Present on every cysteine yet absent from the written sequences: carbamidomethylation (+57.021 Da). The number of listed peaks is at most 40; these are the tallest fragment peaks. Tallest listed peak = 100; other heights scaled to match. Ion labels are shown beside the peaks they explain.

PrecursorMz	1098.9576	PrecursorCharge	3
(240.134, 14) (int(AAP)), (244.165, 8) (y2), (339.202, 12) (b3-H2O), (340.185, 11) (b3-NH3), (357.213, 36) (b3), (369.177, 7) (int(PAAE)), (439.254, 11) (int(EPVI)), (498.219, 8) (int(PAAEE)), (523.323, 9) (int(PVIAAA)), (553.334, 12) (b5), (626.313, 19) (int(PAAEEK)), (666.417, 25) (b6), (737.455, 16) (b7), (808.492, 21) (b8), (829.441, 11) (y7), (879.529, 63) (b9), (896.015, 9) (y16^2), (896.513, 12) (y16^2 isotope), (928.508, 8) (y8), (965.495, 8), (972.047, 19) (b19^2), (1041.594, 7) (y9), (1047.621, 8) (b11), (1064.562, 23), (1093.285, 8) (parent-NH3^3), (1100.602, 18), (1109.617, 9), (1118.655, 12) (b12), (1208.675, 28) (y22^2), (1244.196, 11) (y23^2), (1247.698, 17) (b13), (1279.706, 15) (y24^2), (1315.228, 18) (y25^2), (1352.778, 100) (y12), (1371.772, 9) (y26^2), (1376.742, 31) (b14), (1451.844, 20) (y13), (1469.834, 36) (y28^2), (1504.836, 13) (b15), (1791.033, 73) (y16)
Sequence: KVEPVIAAAPAAEEKPEIVPTLLVAEEQKPK
P(correct): 99%
PTMs: none | Calculated mass: 3293.8486 Da | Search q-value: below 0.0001 | Protein: Uncharacterized protein (A0A7M7IMA8) | Protein positions: 241-271

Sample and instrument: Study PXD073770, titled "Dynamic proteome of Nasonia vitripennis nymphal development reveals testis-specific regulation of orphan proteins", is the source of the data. The sample was taken from Nasonia vitripennis. The protease used was trypsin. MS used: Q Exactive HF.